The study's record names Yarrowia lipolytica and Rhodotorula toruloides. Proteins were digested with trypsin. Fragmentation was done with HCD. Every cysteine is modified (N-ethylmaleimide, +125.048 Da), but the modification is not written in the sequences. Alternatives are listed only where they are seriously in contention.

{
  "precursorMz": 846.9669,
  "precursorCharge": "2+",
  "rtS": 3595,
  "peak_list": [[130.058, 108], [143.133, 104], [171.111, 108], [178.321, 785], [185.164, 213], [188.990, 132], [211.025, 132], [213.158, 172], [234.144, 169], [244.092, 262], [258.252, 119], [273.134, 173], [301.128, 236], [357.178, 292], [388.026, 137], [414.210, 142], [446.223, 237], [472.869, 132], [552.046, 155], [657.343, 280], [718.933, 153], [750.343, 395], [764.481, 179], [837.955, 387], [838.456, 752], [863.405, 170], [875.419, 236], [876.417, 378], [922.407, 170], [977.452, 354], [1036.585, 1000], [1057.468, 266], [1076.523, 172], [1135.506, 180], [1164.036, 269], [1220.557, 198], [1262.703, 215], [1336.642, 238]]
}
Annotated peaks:
ion	m/z
y12	1036.585
b2 +NW	301.128
b3 +L	414.210
b5 +SR	657.343
b12	1262.703
a2	273.134
parent-H2O 2+	837.955
parent-NH3 2+	838.456
Ranked matches:
#1 NWLSRPPAVAGLGAAGR: 90%
Mods: none
Theoretical neutral mass: 1691.9220 Da
Precursor error: -1.6 ppm
Bond coverage: 4 of 16
Measured neutral mass: 1691.919 Da
Order taken from the database: N1-W2, S4-R5, P6-L12, G13-R17